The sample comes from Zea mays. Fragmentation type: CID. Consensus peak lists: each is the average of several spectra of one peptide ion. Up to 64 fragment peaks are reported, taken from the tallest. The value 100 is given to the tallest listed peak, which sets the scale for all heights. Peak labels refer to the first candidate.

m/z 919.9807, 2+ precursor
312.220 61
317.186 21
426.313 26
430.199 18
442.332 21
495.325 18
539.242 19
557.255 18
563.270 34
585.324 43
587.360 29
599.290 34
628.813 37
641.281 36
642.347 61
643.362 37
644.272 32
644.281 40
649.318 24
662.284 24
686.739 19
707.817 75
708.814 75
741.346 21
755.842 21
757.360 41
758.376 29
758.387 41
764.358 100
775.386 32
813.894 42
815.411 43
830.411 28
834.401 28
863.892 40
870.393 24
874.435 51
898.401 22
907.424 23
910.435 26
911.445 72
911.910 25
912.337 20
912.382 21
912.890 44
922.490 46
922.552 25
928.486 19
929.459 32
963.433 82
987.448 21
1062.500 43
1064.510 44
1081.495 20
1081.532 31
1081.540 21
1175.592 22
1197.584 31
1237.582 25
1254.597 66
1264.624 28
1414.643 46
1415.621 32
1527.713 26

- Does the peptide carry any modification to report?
  Yes. On the peptide: carbamidomethylation on C5.

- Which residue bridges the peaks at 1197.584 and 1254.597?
  The match is glycine (G): gap 57.013, residue mass 57.021.

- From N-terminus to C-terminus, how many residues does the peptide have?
  19 residues in total.

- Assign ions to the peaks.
  317.186 y3 +AAR, 758.387 y8, 815.411 y9 +G, 929.459 y10 +N, 1197.584 y13 +PGN, 599.290 y13²⁺, 1254.597 y14 +G, 1414.643 y15 +C[+57.0215], 707.817 y15²⁺, 1527.713 y16 +I, 764.358 y16²⁺, 813.894 y17²⁺ +V, 312.220 b3 +VLV, 585.324 b5 +IC[+57.0215], 642.347 b6 +G, 910.435 b9 +PGN, 1081.540 b11 +NG, 1237.582 y14-NH3, 755.842 y16-NH3²⁺, 1064.510 b11-NH3, 911.445 precursor-NH3²⁺, 430.199 int. VIC[+57.0215]G, 643.362 b6+i

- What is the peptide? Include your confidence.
  1. VLVIC[+57.0215]GPGNNGGDGLVAAR (0.99)

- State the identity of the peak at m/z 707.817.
  The annotation at m/z 707.817 is y15²⁺, which stands for the last 15 residues (CGPGNNGGDGLVAAR), charge 2+.

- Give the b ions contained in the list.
  b3, b5, b6, b9 and b11.